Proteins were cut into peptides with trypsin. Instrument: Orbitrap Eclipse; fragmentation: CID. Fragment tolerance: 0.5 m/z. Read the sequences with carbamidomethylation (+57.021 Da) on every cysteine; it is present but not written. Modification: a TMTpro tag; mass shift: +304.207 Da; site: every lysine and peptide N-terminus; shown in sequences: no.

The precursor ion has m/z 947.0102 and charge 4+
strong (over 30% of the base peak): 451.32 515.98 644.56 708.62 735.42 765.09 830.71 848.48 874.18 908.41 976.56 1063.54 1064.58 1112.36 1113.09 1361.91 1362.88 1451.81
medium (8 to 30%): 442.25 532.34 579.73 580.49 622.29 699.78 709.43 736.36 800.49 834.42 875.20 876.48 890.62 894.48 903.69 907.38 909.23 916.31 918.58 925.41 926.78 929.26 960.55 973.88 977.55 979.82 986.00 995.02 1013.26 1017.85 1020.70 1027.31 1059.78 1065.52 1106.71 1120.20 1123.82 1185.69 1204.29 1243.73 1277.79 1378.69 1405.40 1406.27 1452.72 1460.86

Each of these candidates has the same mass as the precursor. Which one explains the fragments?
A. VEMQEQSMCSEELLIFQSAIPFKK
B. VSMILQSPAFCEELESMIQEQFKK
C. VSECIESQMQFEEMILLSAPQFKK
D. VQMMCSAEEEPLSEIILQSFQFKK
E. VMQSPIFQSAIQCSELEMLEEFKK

B

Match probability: 99%
Peaks accounted for: 442.25 y2++ | 451.32 y1 | 515.98 y3++ | 622.29 b3 | 644.56 y5++ | 708.62 y6++ | 735.42 b4 | 736.36 b4 13C | 765.09 y7++ | 830.71 y8++ | 834.42 b12++ | 848.48 b5 | 874.18 y9++ | 908.41 y17+++ | 976.56 b6 | 977.55 b6 13C | 995.02 y11++ | 1017.85 y20+++ | 1059.78 y12++ | 1063.54 b16++ or b7 | 1120.20 b17-H2O++ | 1185.69 b18++ | 1204.29 y14++ | 1277.79 y15++ | 1361.91 y17++ | 1405.40 y18++ | 1451.81 b22++